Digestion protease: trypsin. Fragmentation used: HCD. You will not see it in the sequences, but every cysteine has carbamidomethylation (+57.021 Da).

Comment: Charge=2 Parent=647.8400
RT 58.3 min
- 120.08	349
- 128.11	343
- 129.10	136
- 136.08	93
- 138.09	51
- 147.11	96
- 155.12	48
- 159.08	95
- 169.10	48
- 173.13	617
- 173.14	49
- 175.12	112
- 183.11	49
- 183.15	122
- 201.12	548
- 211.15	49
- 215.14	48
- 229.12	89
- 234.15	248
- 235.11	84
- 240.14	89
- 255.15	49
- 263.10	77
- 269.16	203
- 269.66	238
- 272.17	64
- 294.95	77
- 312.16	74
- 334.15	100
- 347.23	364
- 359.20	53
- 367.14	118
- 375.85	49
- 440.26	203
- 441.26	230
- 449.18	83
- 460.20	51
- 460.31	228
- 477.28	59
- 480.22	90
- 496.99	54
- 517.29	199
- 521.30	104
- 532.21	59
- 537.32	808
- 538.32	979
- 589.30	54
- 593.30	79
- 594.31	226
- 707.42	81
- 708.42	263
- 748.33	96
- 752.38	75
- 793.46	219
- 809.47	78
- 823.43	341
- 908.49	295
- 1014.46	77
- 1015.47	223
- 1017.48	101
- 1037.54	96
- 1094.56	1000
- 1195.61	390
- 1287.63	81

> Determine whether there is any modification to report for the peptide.
None.

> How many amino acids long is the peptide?
The peptide has 11 residues.

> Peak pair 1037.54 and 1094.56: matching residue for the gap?
Measured gap 57.02 versus residue mass 57.02: a match to glycine (G).

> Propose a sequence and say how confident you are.
- VTGEDFWILSK: 99%

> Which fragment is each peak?
imm F 120.08, y1-H2O+ 129.10, y1+ 147.11, a2+ 173.13, b2-H2O+ 183.11, b2+ 201.12, y2+ 234.15, b3-H2O+ 240.14, y3+ 347.23, int. DFW 449.18, y4+ 460.31, y10-H2O++ 589.30, y6+ 793.46, y7+ 908.49, y8+ 1037.54, y9+ 1094.56, y10+ 1195.61

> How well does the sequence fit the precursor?
The theoretical value, m/z 647.8375, yields a relative error of +3.8 ppm.

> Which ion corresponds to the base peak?
The signal at m/z 1094.56 corresponds to y9+, namely the last 9 residues (GEDFWILSK), charge 1+.

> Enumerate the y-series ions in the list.
y1, y2, y3, y4, y6, y7, y8, y9 and y10.